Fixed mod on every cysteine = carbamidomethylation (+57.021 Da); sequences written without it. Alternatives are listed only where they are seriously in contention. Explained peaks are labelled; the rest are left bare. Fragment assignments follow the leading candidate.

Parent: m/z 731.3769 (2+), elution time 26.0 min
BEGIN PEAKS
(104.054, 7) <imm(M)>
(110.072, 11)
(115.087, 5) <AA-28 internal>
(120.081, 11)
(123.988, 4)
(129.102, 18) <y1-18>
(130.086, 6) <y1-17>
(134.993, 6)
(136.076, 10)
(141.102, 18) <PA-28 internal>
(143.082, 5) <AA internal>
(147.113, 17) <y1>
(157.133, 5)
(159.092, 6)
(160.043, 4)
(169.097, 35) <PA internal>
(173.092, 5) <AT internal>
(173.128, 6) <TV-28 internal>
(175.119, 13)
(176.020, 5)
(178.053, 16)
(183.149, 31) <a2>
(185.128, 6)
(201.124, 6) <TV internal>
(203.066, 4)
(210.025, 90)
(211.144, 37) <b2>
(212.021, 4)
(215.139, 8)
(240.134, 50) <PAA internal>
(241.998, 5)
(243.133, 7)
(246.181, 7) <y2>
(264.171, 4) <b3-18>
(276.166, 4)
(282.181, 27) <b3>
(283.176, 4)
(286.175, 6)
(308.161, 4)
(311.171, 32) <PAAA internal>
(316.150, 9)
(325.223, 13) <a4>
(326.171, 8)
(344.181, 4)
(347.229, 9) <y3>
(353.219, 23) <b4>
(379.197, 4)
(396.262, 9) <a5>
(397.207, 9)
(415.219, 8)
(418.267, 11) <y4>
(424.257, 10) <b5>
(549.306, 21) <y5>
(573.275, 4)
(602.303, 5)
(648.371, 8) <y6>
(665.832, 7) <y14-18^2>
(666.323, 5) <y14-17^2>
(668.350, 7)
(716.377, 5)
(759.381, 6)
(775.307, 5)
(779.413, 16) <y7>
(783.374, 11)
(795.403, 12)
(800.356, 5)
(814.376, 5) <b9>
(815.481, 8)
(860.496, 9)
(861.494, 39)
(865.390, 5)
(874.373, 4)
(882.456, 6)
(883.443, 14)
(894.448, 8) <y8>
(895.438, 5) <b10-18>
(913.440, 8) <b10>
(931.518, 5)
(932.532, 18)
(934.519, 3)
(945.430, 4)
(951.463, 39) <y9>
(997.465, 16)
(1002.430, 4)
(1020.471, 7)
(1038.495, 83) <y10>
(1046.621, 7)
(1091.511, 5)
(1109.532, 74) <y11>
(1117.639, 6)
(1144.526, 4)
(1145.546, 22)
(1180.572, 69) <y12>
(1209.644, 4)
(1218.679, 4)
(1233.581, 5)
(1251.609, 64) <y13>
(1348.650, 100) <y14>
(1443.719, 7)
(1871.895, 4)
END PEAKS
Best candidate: LPAAASGDMVMATVK, very strong, 99%
PTMs: none; Theoretical neutral mass: 1460.7367 Da; Precursor error: +1.7 ppm; Intensity explained: 63%; Protein: 60S ribosomal protein L23, putative (ACA1_203760, L8GW62); Position in protein: 52-66; Protein's organism: Acanthamoeba castellanii; Residues the ladder does not order: none

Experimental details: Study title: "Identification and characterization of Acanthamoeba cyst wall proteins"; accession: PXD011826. The sample analysed here came from Acanthamoeba castellanii str. Neff. Conditions of this sample: strain: Neff; material: purified mature cyst walls. Digestion: trypsin.